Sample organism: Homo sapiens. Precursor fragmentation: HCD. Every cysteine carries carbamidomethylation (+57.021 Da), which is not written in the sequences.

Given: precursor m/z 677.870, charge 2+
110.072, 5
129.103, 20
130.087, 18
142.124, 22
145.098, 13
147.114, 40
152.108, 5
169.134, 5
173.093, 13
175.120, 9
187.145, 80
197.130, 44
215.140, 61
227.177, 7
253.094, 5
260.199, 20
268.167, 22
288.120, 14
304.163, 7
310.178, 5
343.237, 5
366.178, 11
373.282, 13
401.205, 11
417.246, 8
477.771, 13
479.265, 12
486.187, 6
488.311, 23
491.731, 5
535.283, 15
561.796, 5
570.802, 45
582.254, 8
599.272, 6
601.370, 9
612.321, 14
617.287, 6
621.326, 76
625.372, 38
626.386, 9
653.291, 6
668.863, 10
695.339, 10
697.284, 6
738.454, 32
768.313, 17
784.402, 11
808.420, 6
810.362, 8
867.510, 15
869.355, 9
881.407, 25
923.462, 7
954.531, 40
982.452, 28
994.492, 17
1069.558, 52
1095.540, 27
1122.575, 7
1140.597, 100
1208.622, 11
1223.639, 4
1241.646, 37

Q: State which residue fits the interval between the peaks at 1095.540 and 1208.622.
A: A gap of 113.082 fits leucine or isoleucine (L/I), residue mass 113.084.

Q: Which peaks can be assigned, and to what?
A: 1140.597 [y10+] | 187.145 [a2+] | 621.326 [y11++] | 215.140 [b2+] | 1069.558 [y9+] | 570.802 [y10++] | 197.130 [b2-H2O+] | 147.114 [y1+] | 954.531 [y8+] | 625.372 [y5+] | 1241.646 [y11+] | 738.454 [y6+] | 982.452 [b9+] | 1095.540 [b10+] | 488.311 [y4+] | 268.167 [b3-H2O+] | 129.103 [y1-H2O+] | 260.199 [y2+] | 130.087 [y1-NH3+] | 535.283 [y9++] | 612.321 [y11-H2O++] | 288.120 [internal TAD] | 477.771 [y8++] | 173.093 [internal TA] | 145.098 [internal TA-CO] | 373.282 [y3+] | 479.265 [internal LHDI] | 1208.622 [b11+] | 366.178 [internal LHD] | 401.205 [b4+] | 668.863 [prec-H2O++] | 227.177 [internal II] | 599.272 [b6-H2O+] | 617.287 [b6+] | 110.072 [imm(H)] | 491.731 [b9++] | 253.094 [internal HD] | 561.796 [y10-H2O++] | 1223.639 [y11-H2O+]

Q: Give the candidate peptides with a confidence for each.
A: ITADSELHDIIK - 99%

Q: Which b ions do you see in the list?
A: b2, b4, b6, b9, b10 and b11.

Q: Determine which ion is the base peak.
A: The ion y10+ gives the peak at m/z 1140.597; it corresponds to the last 10 residues (ADSELHDIIK), charge 1+.